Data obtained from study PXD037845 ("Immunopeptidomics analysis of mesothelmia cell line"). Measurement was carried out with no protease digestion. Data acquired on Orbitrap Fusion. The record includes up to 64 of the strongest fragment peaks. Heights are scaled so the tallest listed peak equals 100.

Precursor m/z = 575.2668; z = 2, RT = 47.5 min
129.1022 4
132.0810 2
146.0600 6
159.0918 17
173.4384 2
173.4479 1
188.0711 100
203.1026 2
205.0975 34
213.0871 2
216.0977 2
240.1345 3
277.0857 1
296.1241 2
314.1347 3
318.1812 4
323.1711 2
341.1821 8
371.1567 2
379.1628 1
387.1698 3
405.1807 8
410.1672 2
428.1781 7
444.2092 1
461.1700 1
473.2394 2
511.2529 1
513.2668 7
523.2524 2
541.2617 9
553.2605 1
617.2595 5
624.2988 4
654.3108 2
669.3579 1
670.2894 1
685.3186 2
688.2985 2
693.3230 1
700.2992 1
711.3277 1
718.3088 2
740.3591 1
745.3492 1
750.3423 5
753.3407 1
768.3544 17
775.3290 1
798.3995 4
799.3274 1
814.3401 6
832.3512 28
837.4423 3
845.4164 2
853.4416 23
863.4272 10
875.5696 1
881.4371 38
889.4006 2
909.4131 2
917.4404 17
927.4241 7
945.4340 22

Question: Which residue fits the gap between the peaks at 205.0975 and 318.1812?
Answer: A gap of 113.0837 fits leucine or isoleucine (L/I), residue mass 113.0841.

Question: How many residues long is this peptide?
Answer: Residues: 10.

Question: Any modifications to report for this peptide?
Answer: Modified: yes (oxidation on M3).

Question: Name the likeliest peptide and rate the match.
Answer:
1. KEM[Oxidation]PDTGGLW 0.99

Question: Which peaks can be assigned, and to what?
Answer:
y1	205.0975
y2	318.1812
y7	745.3492
b3	405.1807
b5	617.2595
b6	718.3088
b7	775.3290
b8	832.3512
b9	945.4340
b2-H2O	240.1345
b3-CH4SO	341.1821
b3-H2O	387.1698
b5-CH4SO	553.2605
b6-CH4SO	654.3108
b6-H2O	700.2992
b7-CH4SO	711.3277
b7-H2O(2+)	379.1628
b8-CH4SO	768.3544
b8-H2O	814.3401
b9-CH4SO	881.4371
b9-H2O	927.4241
a9	917.4404
TGG internal	216.0977
PDT-H2O internal	296.1241
PDT internal	314.1347
PDTG internal	371.1567
PDTGG internal	428.1781
M[Oxidation]PDT internal	461.1700
PDTGGL internal	541.2617
immonium W	159.0918

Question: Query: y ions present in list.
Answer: y1, y2 and y7.

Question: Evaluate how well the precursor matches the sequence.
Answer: Compared with the calculated m/z (575.2659), the error amounts to +1.6 ppm.

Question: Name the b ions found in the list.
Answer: b3, b5, b6, b7, b8 and b9.